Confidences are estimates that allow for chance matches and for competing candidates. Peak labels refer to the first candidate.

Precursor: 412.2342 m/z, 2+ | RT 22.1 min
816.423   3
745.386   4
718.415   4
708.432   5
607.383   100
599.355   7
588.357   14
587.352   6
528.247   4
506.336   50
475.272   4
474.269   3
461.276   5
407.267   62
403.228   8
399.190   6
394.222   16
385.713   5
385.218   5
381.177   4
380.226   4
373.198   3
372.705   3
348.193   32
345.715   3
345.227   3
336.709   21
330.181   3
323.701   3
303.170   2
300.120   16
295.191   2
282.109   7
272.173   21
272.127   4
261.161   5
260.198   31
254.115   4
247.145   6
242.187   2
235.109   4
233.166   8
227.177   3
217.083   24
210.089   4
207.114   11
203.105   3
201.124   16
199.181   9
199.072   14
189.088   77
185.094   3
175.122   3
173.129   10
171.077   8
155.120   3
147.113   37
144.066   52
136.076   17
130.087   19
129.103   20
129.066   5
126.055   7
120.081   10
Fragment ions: y1 = 147.113 | y2 = 260.198 | y3 = 407.267 | y4 = 506.336 | y5 = 607.383 | y6 = 708.432 | b2 = 217.083 | y1-H2O = 129.103 | y1-NH3 = 130.087 | y2-H2O = 242.187 | y5-H2O^2+ = 295.191 | y6-H2O^2+ = 345.715 | b2-H2O = 199.072 | b3-H2O = 300.120 | b4-H2O = 399.190 | a2 = 189.088 | precursor-H2O^2+ = 403.228 | int. TV-CO = 173.129 | int. TT-H2O = 185.094 | int. TV = 201.124 | int. TT = 203.105 | int. FL-CO = 233.166 | int. VF = 247.145 | int. FL = 261.161 | int. TVF-H2O = 330.181 | int. TVF = 348.193 | int. TVFL = 461.276 | immonium F = 120.081
Peptide call: DTTVFLK 99%
PTMs: none | Theoretical neutral mass: 822.4487 Da | Bond coverage: 6 of 6 | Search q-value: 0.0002 | Protein match: Aspartate-semialdehyde dehydrogenase (asd, Q726Q8) | Organism: Nitratidesulfovibrio vulgaris

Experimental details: Organisms in this study: Nitratidesulfovibrio vulgaris str. Hildenborough and Methanococcus maripaludis S2. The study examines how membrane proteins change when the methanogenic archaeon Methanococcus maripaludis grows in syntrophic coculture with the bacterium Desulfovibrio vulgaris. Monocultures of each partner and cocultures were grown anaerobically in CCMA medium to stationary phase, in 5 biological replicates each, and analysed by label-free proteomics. Proteolysis was carried out with trypsin. Setup: Orbitrap Exploris 480, HCD.